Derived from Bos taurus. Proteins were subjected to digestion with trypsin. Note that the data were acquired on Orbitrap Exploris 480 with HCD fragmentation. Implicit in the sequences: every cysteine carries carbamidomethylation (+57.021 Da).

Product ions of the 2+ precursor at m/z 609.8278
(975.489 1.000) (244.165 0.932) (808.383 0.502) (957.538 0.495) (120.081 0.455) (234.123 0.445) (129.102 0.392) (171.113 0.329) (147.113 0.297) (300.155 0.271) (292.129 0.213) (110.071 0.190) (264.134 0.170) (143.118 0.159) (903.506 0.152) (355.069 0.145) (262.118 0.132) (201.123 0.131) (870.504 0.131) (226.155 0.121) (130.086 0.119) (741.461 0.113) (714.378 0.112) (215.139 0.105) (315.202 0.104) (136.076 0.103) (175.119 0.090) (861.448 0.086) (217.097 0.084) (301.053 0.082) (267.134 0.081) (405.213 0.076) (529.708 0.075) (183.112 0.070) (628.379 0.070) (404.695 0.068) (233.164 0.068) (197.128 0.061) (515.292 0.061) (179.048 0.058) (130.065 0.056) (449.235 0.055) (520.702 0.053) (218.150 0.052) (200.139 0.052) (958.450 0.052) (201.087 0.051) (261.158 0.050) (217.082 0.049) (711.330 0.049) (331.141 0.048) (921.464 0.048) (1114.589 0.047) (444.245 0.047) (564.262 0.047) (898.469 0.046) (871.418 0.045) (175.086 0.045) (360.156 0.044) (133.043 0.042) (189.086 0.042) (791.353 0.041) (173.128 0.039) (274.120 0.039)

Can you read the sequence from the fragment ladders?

The precursor ion (m/z 609.8278, charge 2+) has a neutral mass of 1217.641 Da.

y ions, from the C-terminus, starting at water plus a proton (19.018):
y1 147.113: +128.095 = K
y2 244.165: +97.052 = P
y4 515.292: +271.127 = a gap (could be D + R, in either order)
y5 628.379: +113.087 = L/I
y6 741.461: +113.082 = L/I
y7 870.504: +129.043 = E
y8 957.538: +87.034 = S
Subtract the last y ion from the whole peptide (MH+): 261.11 = a gap (could be F + N, in either order)

Starting from a proton (1.007), the b series reads from the N-terminus:
b2 262.118: +261.111 = a gap (could be F + N, in either order)
b? 975.489: +713.371 = residues not identified by this step
What remains between the final b ion and the whole peptide (MH+, less water)? 225.15 = a gap (could be K + P, in either order)

Together the steps give [261.111 Da]SELL[271.127 Da]PK, with each open stretch written as its mass. Read L as L or I.

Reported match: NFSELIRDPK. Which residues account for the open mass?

261.111: NF, 261.111 by calculation
271.127: RD, 271.128 by calculation
The peptide's calculated mass is 1217.640 Da.

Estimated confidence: 0.99
Ion assignments:
147.113 y1 +K
244.165 y2 +P
515.292 y4 +RD
628.379 y5 +I
741.461 y6 +L
870.504 y7 +E
957.538 y8 +S
262.118 b2 +NF
975.489 b8
129.102 y1-H2O
130.086 y1-NH3
226.155 y2-H2O
331.141 b3-H2O
234.123 a2
189.086 internal-SE-CO
217.082 internal-SE
120.081 imm. F